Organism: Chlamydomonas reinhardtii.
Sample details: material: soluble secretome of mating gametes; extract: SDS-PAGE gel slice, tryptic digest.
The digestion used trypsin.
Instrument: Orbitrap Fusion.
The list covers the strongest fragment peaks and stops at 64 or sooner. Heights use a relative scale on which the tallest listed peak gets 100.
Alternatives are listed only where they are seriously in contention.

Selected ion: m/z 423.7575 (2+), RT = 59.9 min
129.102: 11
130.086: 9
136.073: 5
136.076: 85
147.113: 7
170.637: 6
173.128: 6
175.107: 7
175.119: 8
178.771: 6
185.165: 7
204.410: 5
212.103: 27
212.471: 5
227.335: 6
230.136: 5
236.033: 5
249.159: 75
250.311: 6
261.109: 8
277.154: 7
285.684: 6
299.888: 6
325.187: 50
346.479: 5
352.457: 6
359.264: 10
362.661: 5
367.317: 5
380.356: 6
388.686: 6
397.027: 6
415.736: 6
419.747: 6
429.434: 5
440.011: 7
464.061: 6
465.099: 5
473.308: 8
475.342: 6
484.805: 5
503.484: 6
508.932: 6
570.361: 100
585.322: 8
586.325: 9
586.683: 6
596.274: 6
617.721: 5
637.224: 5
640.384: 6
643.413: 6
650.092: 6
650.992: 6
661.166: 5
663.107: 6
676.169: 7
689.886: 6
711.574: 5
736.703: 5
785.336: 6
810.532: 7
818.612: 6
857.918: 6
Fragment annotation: 147.113: y(1), 359.264: y(3), 473.308: y(4), 570.361: y(5), 285.684: y(5)^2, 277.154: b(2), 129.102: y(1)-H2O, 130.086: y(1)-NH3, 249.159: a(2), 212.103: internal PN, 325.187: internal PNL, 136.076: imm(Y)
Proposed peptides:
* LYPNLVK - 0.95
Modified residues: none; Molecular formula: C41H67N9O10; Theoretical neutral mass: 845.5011 Da; Intensity explained: 56%; Backbone bonds with an ion: 4 of 6; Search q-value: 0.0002; Neutral mass: 845.500 Da; Order taken from the database: L1-Y2, L5-V6